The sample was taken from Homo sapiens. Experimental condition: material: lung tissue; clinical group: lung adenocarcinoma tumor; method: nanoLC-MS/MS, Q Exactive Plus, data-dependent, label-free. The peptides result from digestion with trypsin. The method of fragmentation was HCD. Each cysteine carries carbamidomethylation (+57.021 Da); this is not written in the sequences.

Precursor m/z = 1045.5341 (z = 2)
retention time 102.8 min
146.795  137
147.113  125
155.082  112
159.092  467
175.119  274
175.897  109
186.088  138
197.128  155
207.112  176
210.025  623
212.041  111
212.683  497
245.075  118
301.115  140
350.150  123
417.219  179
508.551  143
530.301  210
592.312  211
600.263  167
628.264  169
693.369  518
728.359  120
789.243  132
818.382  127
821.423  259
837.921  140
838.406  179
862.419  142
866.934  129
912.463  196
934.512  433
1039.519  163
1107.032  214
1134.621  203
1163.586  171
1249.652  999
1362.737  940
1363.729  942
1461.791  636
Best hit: NNDGNLVIDSLLQYINQR via the M+1 peak (80%); alternatively NN[Deamidated]DGNLVIDSLLQYINQR (5%)
Observed mass: 2089.054 Da (M+1 peak)
Fragment matches, assuming the first:
m/z 175.119: y1
m/z 417.219: y3
m/z 530.301: y4
m/z 628.264: b6
m/z 693.369: y5
m/z 821.423: y6
m/z 934.512: y7
m/z 1134.621: y9
m/z 1249.652: y10
m/z 1362.737: y11
m/z 1363.729: y11 iso1
m/z 1461.791: y12